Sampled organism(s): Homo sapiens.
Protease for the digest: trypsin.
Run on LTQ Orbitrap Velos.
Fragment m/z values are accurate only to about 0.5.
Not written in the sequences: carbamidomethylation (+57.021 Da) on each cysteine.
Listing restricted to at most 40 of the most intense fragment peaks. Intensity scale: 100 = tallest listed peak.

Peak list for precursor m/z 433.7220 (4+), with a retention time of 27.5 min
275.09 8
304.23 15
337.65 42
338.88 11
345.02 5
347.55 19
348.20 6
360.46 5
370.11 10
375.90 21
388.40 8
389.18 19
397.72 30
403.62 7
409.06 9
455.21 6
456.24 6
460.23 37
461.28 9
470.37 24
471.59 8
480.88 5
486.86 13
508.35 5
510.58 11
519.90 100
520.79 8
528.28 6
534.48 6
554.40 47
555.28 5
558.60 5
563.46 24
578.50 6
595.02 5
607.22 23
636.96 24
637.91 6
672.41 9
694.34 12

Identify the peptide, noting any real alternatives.
LKHYGPGWVSM[Oxidation]ANAGK (0.99)

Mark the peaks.
275.09,y3
304.23,y6^2+
389.18,y4
460.23,y5
461.28,y5 iso1
470.37,b8^2+
486.86,b13^3+
519.90,b9^2+
554.40,b10-H2O^2+
563.46,b10^2+
607.22,y6
636.96,b11^2+
672.41,b12^2+
694.34,y7

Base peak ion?
The signal at m/z 519.90 is annotated b9^2+: the first 9 residues (LKHYGPGWV), charge 2+.

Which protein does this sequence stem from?
Peptidyl-prolyl cis-trans isomerase B (PPIB, P23284), residues 130 to 145.

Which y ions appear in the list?
y3, y4, y5, y6 and y7.

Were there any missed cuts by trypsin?
1; cleavage was missed after K2.